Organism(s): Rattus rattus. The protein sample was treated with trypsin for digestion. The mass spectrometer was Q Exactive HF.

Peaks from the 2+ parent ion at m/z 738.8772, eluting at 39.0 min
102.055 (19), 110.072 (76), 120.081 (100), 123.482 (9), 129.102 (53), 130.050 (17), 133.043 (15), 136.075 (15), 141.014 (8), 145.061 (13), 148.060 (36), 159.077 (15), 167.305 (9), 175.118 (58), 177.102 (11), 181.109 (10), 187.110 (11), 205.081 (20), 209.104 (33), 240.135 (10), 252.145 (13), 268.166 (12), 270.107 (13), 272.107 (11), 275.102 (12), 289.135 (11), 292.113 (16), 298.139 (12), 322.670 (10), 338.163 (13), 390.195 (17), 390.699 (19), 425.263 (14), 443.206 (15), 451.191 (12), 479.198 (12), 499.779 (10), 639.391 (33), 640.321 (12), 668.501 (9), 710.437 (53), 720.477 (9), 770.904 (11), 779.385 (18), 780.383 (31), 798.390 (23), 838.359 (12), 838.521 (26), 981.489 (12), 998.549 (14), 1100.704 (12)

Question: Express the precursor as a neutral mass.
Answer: Neutral mass: 1475.740 Da; formula: (m/z − 1.00728) × 2.

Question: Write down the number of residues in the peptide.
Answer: The peptide is 12 residues long.

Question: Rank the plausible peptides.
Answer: (pyro)-QYGFC(cam)KATLIHR
Certainty: very strong, 99%

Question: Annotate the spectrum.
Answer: 110.072 is immonium H, 120.081 is immonium F, 133.043 is immonium C(cam), 136.075 is immonium Y, 175.118 is y1, 275.102 is b2, 289.135 is int(C(cam)K), 425.263 is y3, 479.198 is b4, 499.779 is y8^2, 639.391 is y5, 710.437 is y6, 838.359 is b7, 838.521 is y7, 998.549 is y8